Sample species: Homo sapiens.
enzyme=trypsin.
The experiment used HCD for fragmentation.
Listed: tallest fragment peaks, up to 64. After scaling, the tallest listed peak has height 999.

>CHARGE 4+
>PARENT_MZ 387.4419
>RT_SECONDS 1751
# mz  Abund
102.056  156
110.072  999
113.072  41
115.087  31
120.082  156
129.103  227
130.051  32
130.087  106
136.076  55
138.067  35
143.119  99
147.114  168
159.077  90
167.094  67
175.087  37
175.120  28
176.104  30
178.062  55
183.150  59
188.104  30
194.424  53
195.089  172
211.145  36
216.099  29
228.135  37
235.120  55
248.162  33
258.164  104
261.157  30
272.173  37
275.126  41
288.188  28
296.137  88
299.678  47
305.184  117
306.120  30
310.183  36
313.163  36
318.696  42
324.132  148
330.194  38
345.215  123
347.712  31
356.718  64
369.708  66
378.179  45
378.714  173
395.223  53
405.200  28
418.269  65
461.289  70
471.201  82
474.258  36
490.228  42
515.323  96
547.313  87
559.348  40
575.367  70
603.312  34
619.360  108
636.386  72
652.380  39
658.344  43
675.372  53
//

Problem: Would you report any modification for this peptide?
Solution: No reportable modification.

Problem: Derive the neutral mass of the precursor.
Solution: 1545.738 Da, calculated as (m/z − 1.00728) × 4.

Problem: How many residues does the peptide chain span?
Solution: Residue count: 14.

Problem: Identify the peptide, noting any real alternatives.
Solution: GHEFEGTHHPLGTK
Est. probability: 99%

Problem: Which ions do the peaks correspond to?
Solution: 147.114 is y1 | 248.162 is y2 | 305.184 is y3 | 418.269 is y4 | 515.323 is y5 | 258.164 is y5++ | 652.380 is y6 | 395.223 is y7++ | 474.258 is y9++ | 195.089 is b2 | 324.132 is b3 | 471.201 is b4 | 129.103 is y1-H2O | 130.087 is y1-NH3 | 603.312 is y11-H2O++ | 306.120 is b3-H2O | 167.094 is a2 | 296.137 is a3 | 159.077 is internal GT | 183.150 is internal PL-CO | 211.145 is internal PL | 235.120 is internal HP | 275.126 is internal HH | 102.056 is immonium E | 110.072 is immonium H | 120.082 is immonium F

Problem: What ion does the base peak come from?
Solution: The ion observed at m/z 110.072 is immonium H. It represents the immonium ion of histidine.

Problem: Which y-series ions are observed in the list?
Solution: y1, y2, y3, y4, y5, y6, y7 and y9.

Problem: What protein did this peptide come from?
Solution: SAM and SH3 domain-containing protein 1 (SASH1, O94885), residues 954 to 967.